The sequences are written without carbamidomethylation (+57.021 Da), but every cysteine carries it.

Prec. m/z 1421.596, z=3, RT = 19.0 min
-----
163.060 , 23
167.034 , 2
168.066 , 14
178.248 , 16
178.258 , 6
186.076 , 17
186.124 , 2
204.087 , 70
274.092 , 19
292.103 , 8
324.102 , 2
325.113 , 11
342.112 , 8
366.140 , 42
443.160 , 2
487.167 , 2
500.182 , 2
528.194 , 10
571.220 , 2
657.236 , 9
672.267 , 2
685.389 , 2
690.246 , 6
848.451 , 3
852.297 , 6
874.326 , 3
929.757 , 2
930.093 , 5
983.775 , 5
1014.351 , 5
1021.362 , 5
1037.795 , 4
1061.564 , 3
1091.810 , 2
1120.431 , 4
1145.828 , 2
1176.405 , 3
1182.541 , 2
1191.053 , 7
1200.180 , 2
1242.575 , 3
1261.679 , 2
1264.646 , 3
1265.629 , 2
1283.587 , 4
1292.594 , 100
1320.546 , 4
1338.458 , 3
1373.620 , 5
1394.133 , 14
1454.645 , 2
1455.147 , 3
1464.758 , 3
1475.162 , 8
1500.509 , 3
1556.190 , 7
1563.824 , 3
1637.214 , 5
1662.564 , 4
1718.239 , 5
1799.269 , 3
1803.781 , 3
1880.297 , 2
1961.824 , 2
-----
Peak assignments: 342.112 is y2; 443.160 is y3; 500.182 is y4; 571.220 is y5; 672.267 is y6; 874.326 is y8; 1021.362 is y9; 1120.431 is y10; 1320.546 is y12; 685.389 is b7; 848.451 is b8; 1061.564 is b10; 1261.679 is b12; 324.102 is y2-18; 168.066 is HexNAc-2H2O oxonium; 186.076 is HexNAc-H2O oxonium; 204.087 is HexNAc oxonium; 274.092 is NeuAc-H2O oxonium; 292.103 is NeuAc oxonium; 366.140 is HexHexNAc oxonium; 528.194 is Hex2HexNAc oxonium; 657.236 is HexHexNAcNeuAc oxonium; 929.757 is Y2^3; 983.775 is Y3^3; 1037.795 is Y4^3; 1091.810 is Y5^3; 1191.053 is Y0^2; 1292.594 is Y1^2; 1394.133 is Y2^2; 1475.162 is Y3^2; 1556.190 is Y4^2; 1637.214 is Y5^2; 186.124 is int GK; 930.093 is Y2^3 isotope
Sequence: STGKPTLYNVSLVM(ox)SDTAGTCY with an N-glycan of about 1882 Da, composition not settled (0.90)
Measured neutral mass: 4261.766 Da

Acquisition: The sample comes from Homo sapiens. Digest: trypsin. Fragmentation: HCD; instrument: Orbitrap Fusion Lumos.